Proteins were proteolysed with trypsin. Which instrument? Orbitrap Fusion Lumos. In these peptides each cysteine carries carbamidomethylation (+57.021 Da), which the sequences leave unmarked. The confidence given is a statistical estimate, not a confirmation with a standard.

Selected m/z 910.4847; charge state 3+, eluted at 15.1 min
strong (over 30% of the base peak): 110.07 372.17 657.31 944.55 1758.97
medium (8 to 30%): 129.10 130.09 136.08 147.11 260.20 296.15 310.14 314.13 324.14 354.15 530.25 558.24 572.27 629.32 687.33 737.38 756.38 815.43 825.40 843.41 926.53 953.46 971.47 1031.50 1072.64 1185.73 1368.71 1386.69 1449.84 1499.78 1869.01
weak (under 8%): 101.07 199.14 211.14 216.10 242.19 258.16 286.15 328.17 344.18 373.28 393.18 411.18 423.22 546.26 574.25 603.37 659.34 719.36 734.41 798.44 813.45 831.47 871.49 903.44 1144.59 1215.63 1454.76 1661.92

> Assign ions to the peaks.
- y1+ +K, 147.11
- y2+ +L, 260.20
- y3+ +L, 373.28
- y5+ +TE, 603.37
- y6+ +M, 734.41
- y8+ +PL, 944.55
- y9+ +K, 1072.64
- y10+ +L, 1185.73
- y12+ +TY, 1449.84
- y14+ +PD, 1661.92
- y14++, 831.47
- y15+ +P, 1758.97
- b3+ +YAH, 372.17
- b4+ +W, 558.24
- b5+ +V, 657.31
- b6+ +V, 756.38
- b7+ +S, 843.41
- b8+ +Q, 971.47
- y1-H2O+, 129.10
- y1-NH3+, 130.09
- y2-H2O+, 242.19
- y8-H2O+, 926.53
- y16-H2O+, 1869.01
- b3-H2O+, 354.15
- b7-H2O+, 825.40
- b8-H2O+, 953.46
- a4+, 530.25
- a5+, 629.32
- int. VV, 199.14
- int. PL, 211.14
- int. SQ, 216.10
- int. WV-CO, 258.16
- int. WV, 286.15
- int. PPD, 310.14
- int. PDT, 314.13
- int. HW, 324.14
- int. PPDT, 411.18
- int. PLMTE, 572.27
- int. PPDTY, 574.25
- int. PPDTYL, 687.33
- imm(Q), 101.07
- imm(H), 110.07
- imm(Y), 136.08

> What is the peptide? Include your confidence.
YAHWVVSQPPDTYLKPLMTELLK - 99%